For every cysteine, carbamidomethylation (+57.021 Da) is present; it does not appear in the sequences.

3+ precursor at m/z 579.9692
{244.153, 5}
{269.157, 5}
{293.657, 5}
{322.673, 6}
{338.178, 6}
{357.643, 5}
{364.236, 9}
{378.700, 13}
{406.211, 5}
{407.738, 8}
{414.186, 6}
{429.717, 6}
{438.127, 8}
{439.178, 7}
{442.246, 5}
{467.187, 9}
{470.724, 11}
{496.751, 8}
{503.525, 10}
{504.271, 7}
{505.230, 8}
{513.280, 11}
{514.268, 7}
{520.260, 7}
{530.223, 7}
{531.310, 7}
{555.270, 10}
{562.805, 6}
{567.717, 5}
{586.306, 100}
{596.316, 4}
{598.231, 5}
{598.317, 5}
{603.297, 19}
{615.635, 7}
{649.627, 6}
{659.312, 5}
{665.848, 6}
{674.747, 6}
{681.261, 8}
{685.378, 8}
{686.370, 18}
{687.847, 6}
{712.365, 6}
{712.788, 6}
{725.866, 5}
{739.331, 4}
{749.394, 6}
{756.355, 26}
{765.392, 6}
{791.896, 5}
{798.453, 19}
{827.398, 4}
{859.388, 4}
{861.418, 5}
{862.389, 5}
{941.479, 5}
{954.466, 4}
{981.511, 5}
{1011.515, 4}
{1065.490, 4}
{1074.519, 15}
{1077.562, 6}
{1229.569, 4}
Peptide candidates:
1) LLHGM(+15.99)KDEIVPWQR [very likely]
Modified residues: oxidation on M5
Formula: C78H124N22O21S
Calculated monoisotopic mass: 1736.9032 Da
Precursor error: -10.0 ppm
Explained intensity: 29%
Bonds covered: 5 of 13
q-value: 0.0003
Protein: Palmitoyl-protein thioesterase ABHD10, mitochondrial (Abhd10, Q6PE15)
Fragment matches: 293.657 -> y4++, 364.236 -> b3, 406.211 -> b7++, 470.724 -> b8++, 586.306 -> y4, 685.378 -> y5, 687.847 -> y11++, 798.453 -> y6

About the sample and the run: Sample: Mus musculus. Sample conditions: material: sperm from caudal epididymis; time: 8 weeks old; multiplexed genotypes: Tmem232 knockout and wild type. The proteins underwent trypsin digestion. For these measurements the instrument was timsTOF Pro. Charge deconvolution was applied to those fragments whose charge was readable.